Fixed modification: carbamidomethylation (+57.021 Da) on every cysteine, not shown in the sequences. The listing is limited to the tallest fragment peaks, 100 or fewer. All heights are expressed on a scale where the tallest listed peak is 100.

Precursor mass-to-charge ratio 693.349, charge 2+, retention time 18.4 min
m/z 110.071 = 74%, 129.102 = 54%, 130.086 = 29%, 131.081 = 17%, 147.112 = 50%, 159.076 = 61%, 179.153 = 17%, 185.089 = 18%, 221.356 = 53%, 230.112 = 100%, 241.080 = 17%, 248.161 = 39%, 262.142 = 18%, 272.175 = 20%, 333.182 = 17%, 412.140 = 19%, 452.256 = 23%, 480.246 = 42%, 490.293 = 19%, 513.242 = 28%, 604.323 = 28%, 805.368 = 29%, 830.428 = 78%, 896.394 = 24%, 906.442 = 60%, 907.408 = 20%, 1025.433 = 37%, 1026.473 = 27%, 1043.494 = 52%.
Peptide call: SAAIHTADEELTK
ID confidence: almost certain
PTMs: none | Chemical formula: C58H96N16O23 | Matched intensity: 69% | Bond coverage: 8 of 12 | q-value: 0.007 | Protein: Aldehyde-alcohol dehydrogenase (adhE, A0A0H2ZM56) | Taxon: Streptococcus pneumoniae | Precursor neutral mass: 1384.683 Da | Specificity: one end was not made by the enzyme
Peak annotations: y1 147.112, y2 248.161, y4 490.293, y8 906.442, y9 1043.494, b2 159.076, b3 230.112, b5 480.246, b9 896.394, b10 1025.433, y1-H2O 129.102, y1-NH3 130.086, y9-NH3 1026.473, y9-H2O++ 513.242, a2 131.081, a5 452.256, H immonium 110.071

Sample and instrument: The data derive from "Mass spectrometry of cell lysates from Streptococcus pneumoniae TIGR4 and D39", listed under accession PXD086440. The study covers Streptococcus pneumoniae TIGR4 and Streptococcus pneumoniae D39. Recorded for this sample: strain: TIGR4; genotype: wild type; material: cell lysate; extract: size-exclusion fractions 4-5, >10 kDa, SDS-PAGE band. Proteolytic enzyme: trypsin. The instrument in this experiment was Q Exactive HF.